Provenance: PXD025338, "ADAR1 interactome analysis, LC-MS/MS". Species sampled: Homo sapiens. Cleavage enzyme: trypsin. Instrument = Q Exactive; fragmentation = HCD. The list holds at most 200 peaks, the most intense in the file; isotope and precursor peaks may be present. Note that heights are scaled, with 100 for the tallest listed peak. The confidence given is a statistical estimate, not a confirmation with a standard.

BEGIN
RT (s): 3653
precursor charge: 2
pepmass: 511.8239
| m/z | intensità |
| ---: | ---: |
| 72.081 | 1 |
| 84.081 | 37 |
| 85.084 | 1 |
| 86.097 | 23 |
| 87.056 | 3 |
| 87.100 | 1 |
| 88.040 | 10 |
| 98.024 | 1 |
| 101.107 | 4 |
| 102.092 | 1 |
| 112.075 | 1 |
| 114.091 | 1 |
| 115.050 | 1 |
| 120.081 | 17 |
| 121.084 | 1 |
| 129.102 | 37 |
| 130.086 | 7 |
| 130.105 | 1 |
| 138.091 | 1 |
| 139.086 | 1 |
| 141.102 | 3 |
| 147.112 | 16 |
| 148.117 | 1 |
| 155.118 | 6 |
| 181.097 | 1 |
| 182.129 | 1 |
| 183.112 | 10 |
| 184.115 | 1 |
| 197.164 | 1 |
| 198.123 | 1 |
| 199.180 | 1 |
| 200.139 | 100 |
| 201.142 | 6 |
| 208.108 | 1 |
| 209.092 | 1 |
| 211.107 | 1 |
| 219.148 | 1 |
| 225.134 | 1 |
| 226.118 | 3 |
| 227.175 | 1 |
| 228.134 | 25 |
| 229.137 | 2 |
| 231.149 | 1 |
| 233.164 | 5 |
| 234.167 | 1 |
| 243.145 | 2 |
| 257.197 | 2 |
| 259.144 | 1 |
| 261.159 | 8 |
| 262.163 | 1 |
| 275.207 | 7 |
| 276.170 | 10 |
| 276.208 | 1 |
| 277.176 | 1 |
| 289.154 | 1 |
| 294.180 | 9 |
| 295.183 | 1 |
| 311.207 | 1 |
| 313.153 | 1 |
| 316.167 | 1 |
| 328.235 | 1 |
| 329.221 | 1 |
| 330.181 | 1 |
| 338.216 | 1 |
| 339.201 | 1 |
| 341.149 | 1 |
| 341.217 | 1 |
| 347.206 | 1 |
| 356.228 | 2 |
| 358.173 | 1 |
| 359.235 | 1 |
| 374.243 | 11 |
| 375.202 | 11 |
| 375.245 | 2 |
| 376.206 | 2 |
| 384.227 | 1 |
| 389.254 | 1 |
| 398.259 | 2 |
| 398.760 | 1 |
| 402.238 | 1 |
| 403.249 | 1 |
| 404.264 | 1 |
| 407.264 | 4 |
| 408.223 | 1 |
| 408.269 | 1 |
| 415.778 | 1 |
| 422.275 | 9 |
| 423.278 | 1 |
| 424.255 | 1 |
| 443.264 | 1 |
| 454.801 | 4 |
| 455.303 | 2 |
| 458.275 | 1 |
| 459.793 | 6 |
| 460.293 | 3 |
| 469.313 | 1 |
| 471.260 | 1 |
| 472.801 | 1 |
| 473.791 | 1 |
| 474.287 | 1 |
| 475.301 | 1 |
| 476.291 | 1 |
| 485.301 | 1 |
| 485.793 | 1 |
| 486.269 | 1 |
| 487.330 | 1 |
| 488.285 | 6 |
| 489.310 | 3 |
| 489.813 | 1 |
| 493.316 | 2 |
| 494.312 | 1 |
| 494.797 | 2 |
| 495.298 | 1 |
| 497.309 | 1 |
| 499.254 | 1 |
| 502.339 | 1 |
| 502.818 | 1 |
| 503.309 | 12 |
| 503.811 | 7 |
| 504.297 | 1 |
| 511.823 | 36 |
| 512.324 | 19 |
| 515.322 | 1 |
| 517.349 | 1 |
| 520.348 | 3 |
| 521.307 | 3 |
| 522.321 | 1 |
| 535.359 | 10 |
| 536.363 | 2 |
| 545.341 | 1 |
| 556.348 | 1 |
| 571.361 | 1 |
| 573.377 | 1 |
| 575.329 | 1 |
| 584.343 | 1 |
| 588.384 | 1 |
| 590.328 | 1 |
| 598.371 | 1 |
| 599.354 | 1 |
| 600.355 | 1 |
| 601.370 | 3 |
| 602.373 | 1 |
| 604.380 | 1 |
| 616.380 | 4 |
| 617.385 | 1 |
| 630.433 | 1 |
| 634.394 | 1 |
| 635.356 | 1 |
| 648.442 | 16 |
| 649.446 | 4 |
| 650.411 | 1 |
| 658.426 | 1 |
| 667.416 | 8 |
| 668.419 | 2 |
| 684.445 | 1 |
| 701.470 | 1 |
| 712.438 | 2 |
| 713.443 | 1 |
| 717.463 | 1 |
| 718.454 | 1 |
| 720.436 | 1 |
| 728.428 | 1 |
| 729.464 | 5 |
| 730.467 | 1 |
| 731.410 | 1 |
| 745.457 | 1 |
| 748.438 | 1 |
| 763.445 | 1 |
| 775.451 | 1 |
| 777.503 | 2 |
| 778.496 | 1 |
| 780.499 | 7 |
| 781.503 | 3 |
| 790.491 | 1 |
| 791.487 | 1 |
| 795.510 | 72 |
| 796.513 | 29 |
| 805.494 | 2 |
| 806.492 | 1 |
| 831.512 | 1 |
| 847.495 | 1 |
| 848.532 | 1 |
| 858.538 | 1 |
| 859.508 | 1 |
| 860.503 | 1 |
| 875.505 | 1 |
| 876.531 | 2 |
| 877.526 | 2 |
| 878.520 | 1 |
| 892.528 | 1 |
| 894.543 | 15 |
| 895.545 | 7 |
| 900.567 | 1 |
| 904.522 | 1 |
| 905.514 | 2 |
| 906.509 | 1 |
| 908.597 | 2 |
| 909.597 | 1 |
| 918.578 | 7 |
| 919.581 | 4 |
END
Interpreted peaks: 147.112 y1, 294.180 y2, 407.264 y3, 520.348 y4, 667.416 y5, 780.499 y6, 894.543 y7, 243.145 b2, 356.228 b3, 616.380 b5, 729.464 b6, 876.531 b7, 129.102 y1-H2O, 130.086 y1-NH3, 276.170 y2-H2O, 389.254 y3-H2O, 502.339 y4-H2O, 225.134 b2-H2O, 226.118 b2-NH3, 338.216 b3-H2O, 339.201 b3-NH3, 486.269 b4-NH3, 598.371 b5-H2O, 599.354 b5-NH3, 712.438 b6-NH3, 859.508 b7-NH3, 101.107 a1, 328.235 a3, 588.384 a5, 701.470 a6, 848.532 a7, 502.818 parent-H2O 2+, 503.309 parent-NH3 2+, 511.823 parent 2+, 374.243 int IFL, 375.202 int NIF, 487.330 int IFLL, 488.285 int NIFL, 84.081 K-NH3 immonium, 86.097 L/I immonium, 87.056 N immonium, 120.081 F immonium, 85.084 K-NH3 immonium M+1, 87.100 L/I immonium M+1, 121.084 F immonium M+1, 130.105 y1-H2O M+1, 148.117 y1 M+1, 277.176 y2-H2O M+1, 295.183 y2 M+1, 375.245 int IFL M+1, 376.206 int NIF M+1, 408.269 y3 M+1, 503.811 parent-NH3 2+ M+1, 512.324 parent 2+ M+1, 600.355 b5-NH3 M+1, 617.385 b5 M+1, 668.419 y5 M+1, 713.443 b6-NH3 M+1, 730.467 b6 M+1, 781.503 y6 M+1, 895.545 y7 M+1
Likeliest peptide: KNIFLLFK (0.75); else NIFLLFKK (0.15)
Different peptides fit this precursor.
Observed mass: 1021.633 Da